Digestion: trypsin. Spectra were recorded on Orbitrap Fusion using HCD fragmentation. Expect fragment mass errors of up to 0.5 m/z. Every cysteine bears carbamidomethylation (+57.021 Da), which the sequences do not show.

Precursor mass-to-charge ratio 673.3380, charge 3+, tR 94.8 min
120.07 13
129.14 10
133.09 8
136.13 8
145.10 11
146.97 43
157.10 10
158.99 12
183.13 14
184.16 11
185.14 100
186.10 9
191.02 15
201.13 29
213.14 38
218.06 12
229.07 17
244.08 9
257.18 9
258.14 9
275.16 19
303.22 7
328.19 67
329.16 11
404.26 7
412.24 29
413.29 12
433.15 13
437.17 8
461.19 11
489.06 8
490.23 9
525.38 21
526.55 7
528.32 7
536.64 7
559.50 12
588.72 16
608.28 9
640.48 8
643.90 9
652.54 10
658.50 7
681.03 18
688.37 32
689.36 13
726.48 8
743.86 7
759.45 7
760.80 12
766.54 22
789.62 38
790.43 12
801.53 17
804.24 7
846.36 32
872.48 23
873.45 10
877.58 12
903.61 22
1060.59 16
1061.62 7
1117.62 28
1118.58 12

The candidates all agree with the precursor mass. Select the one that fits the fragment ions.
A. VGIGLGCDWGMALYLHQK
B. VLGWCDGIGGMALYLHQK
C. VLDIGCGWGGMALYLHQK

C: VLDIGCGWGGMALYLHQK.

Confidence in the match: very likely
Runners-up: VLDIGCGWGGMALYIHQK [long shot]
Peak identities under the best match: 129.14 y(1)-H2O; 136.13 immonium Y; 146.97 y(1); 158.99 immonium W; 185.14 a(2); 213.14 b(2); 257.18 y(2)-H2O; 275.16 y(2); 328.19 b(3); 412.24 y(3); 525.38 y(4); 526.55 y(4) M+1; 559.50 y(10)++; 652.54 y(11)++; 658.50 b(6); 681.03 y(12)++; 688.37 y(5); 689.36 y(5) M+1; 760.80 y(13)++; 789.62 y(14)++; 801.53 y(6); 804.24 b(15)++; 846.36 y(15)++; 872.48 y(7); 903.61 y(16)++; 1060.59 y(9); 1061.62 y(9) M+1; 1117.62 y(10); 1118.58 y(10) M+1